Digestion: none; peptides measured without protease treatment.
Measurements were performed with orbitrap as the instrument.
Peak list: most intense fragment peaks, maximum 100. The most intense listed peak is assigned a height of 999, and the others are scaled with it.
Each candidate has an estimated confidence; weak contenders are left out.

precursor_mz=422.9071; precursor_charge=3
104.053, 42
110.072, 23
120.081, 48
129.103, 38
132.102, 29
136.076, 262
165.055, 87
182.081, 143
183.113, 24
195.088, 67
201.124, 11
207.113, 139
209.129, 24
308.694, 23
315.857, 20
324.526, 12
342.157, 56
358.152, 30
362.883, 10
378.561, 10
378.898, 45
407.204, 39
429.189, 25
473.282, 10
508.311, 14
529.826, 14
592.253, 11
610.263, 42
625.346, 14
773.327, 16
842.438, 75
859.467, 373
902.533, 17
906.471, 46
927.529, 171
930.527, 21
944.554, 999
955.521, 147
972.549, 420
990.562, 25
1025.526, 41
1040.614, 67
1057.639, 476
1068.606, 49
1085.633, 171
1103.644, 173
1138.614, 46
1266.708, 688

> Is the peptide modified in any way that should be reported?
No.

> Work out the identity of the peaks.
182.081 (y1 +Y); 308.694 (b4(2+)); 859.467 (b6 +EN); 972.549 (b7 +L); 1085.633 (b8 +I); 842.438 (b6-NH3); 955.521 (b7-NH3); 1068.606 (b8-NH3); 944.554 (a7); 1057.639 (a8); 1266.708 (precursor); 120.081 (F immonium); 136.076 (Y immonium)

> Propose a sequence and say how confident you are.
#1 RRFRENLIY [very high]

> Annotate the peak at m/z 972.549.
It is b7 at m/z 972.549: the first 7 residues (RRFRENL), charge 1+.